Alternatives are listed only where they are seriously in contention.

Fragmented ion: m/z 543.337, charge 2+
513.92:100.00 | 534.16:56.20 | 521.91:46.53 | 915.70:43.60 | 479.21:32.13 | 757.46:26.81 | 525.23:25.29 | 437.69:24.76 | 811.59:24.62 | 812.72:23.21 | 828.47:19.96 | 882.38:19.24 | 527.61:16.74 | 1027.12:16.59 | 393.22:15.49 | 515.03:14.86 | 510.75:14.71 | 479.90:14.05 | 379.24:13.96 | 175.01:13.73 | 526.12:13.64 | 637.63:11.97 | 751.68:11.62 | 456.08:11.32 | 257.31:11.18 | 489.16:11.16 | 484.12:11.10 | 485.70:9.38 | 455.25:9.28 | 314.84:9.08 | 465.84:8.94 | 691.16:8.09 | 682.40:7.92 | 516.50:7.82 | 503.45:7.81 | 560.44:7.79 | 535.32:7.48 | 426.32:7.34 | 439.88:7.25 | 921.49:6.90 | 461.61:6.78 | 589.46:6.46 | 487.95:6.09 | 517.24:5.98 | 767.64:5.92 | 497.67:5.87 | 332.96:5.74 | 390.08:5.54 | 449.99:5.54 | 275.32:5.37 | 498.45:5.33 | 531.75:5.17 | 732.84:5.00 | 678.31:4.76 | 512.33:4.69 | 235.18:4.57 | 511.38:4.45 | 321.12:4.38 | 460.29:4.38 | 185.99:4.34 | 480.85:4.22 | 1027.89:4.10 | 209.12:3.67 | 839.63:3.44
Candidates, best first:
#1 (+42.01)-QGTIKIQKK	85%
PTMs: acetylation on the N-terminus | Molecular formula: C48H88N14O14 | Calculated monoisotopic mass: 1084.6604 Da | Intensity explained: 21% | Bonds covered: 4 of 8 | From protein: Formin-like protein 2 (Fmnl2, A2APV2)
Interpreted peaks:
513.92:100.00 <unknown> | 534.16:56.20 <p-H2O(2+)> | 521.91:46.53 <unknown> | 915.70:43.60 <y8> | 479.21:32.13 <unknown> | 757.46:26.81 <y6> | 525.23:25.29 <unknown> | 437.69:24.76 <unknown> | 811.59:24.62 <b7> | 812.72:23.21 <unknown> | 828.47:19.96 <unknown> | 882.38:19.24 <unknown> | 527.61:16.74 <unknown> | 1027.12:16.59 <unknown> | 393.22:15.49 <unknown> | 515.03:14.86 <unknown> | 510.75:14.71 <unknown> | 479.90:14.05 <unknown> | 379.24:13.96 <unknown> | 175.01:13.73 <unknown> | 526.12:13.64 <unknown> | 637.63:11.97 <unknown> | 751.68:11.62 <unknown> | 456.08:11.32 <unknown> | 257.31:11.18 <y2-H2O> | 489.16:11.16 <unknown> | 484.12:11.10 <unknown> | 485.70:9.38 <unknown> | 455.25:9.28 <unknown> | 314.84:9.08 <unknown> | 465.84:8.94 <unknown> | 691.16:8.09 <unknown> | 682.40:7.92 <unknown> | 516.50:7.82 <y4> | 503.45:7.81 <unknown> | 560.44:7.79 <unknown> | 535.32:7.48 <unknown> | 426.32:7.34 <unknown> | 439.88:7.25 <unknown> | 921.49:6.90 <b8-H2O> | 461.61:6.78 <unknown> | 589.46:6.46 <unknown> | 487.95:6.09 <unknown> | 517.24:5.98 <unknown> | 767.64:5.92 <unknown> | 497.67:5.87 <unknown> | 332.96:5.74 <unknown> | 390.08:5.54 <unknown> | 449.99:5.54 <unknown> | 275.32:5.37 <y2> | 498.45:5.33 <unknown> | 531.75:5.17 <unknown> | 732.84:5.00 <unknown> | 678.31:4.76 <unknown> | 512.33:4.69 <unknown> | 235.18:4.57 <unknown> | 511.38:4.45 <unknown> | 321.12:4.38 <unknown> | 460.29:4.38 <unknown> | 185.99:4.34 <unknown> | 480.85:4.22 <unknown> | 1027.89:4.10 <unknown> | 209.12:3.67 <unknown> | 839.63:3.44 <unknown>

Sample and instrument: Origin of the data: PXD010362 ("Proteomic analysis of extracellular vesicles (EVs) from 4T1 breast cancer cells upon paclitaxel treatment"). In terms of species, the sample is from Mus musculus. Sample details: strain: 4T1; material: extracellular vesicles; treatment: vehicle (cremophor); time: 72 h; medium: EV-depleted medium with 5% FBS. Data acquired on LTQ Orbitrap Elite. Fragments were measured at unit resolution, so match them within 0.5 m/z.